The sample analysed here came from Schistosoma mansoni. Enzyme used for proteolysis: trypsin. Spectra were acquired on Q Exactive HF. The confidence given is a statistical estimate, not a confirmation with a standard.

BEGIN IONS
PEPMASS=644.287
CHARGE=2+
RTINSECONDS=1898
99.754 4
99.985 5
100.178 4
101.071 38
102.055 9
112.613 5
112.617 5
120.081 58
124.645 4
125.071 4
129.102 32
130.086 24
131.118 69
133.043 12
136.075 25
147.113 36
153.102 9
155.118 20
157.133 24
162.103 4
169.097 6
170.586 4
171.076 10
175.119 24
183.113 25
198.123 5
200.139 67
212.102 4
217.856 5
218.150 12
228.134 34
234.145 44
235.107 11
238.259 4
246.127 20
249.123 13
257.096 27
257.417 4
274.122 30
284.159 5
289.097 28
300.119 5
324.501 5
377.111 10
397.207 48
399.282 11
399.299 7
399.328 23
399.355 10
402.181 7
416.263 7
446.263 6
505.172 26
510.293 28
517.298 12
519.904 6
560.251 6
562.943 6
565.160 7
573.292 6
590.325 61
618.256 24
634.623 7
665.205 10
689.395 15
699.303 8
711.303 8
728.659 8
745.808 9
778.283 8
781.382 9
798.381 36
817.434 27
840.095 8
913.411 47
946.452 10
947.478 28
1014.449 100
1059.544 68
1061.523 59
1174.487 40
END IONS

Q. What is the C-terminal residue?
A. It is lysine (K).

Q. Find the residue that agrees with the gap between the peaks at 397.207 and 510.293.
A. It works out to 113.086, which fits leucine or isoleucine (L/I) (residue mass 113.084).

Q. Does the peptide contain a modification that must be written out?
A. Yes. Modification(s): carbamidomethylation on C2 and carbamidomethylation on C5.

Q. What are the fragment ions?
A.
- 147.113: y1
- 234.145: y2
- 397.207: y3
- 510.293: y4
- 798.381: y6
- 913.411: y7
- 1014.449: y8
- 1174.487: y9
- 274.122: b2
- 778.283: b6
- 129.102: y1-H2O
- 130.086: y1-NH3
- 246.127: a2
- 377.111: int C[Carbamidomethyl]TD
- 402.181: int C[Carbamidomethyl]QI
- 505.172: int TDC[Carbamidomethyl]Q
- 101.071: Imm-Q
- 133.043: Imm-C(cam)
- 136.075: Imm-Y

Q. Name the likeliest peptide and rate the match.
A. IC[Carbamidomethyl]TDC[Carbamidomethyl]QIYSK
Conf.: almost certain, 99%
Other contenders: none in contention

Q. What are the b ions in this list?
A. b2 and b6.